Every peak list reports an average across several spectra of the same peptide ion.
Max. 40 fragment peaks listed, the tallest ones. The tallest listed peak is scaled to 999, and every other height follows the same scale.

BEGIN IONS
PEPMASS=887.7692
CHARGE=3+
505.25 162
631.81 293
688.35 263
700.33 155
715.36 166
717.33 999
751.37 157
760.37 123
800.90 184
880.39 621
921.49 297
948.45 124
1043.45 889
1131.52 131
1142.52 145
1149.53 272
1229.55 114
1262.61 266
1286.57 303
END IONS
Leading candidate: IVVEGTDSFSNIIGSVYYPDGETAK
Estimated probability: 90%
Other candidates: nothing close
PTMs: none | Elemental formula: C119H181N27O42 | Calculated monoisotopic mass: 2660.2857 Da | Explained intensity: 74% | Stretches of unproven order: I1-F9, S10-N11, P19-D20, G21-K25
Assignments: 505.25 [y5]; 700.33 [y13^2]; 717.33 [y7]; 880.39 [y8]; 948.45 [b9]; 1043.45 [y9]; 1131.52 [b11-H2O]; 1142.52 [y10]; 1149.53 [b11]; 1229.55 [y11]; 1262.61 [b12]; 1286.57 [y12]

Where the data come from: The sample originates from Zea mays. Fragmentation used: CID.